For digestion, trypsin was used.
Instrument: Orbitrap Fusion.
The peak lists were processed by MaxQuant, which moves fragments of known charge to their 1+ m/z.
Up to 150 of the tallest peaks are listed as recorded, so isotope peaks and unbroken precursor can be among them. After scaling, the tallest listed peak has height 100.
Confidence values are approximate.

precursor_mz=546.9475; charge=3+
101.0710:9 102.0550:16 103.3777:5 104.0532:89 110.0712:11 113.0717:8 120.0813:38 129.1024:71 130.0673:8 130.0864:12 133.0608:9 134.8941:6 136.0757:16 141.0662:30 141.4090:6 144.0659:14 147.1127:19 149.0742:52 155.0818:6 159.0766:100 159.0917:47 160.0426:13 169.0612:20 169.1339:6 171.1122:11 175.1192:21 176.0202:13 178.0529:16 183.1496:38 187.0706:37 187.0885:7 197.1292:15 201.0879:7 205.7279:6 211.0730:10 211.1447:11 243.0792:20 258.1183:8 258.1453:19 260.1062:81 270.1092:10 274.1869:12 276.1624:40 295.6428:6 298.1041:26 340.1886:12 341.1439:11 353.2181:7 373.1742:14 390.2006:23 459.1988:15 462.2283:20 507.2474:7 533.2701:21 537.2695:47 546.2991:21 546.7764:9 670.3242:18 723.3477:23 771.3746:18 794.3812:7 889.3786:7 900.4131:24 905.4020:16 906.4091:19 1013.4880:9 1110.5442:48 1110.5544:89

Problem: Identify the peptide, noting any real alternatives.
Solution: {"MQIGVPLETHAGETR": "99%"}

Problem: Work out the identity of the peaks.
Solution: 104.0532 (Imm-M), 1110.5544 (y10), 260.1062 (b2), 276.1624 (y2), 900.4131 (y8), 175.1192 (y1), 533.2701 (y5), 243.0792 (b2-NH3), 462.2283 (y4), 670.3242 (y6), 771.3746 (y7), 102.0550 (Imm-E), 110.0712 (Imm-H), 101.0710 (Imm-Q), 1013.4880 (y9), 507.2474 (y9++)

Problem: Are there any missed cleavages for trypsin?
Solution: No site was missed.

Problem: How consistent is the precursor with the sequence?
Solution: Theoretical m/z 546.9471; mass error +0.7 ppm.

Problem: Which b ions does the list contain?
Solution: b2.

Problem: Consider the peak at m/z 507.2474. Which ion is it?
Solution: m/z 507.2474 is identified as y9++, representing the last 9 residues (LETHAGETR), charge 2+.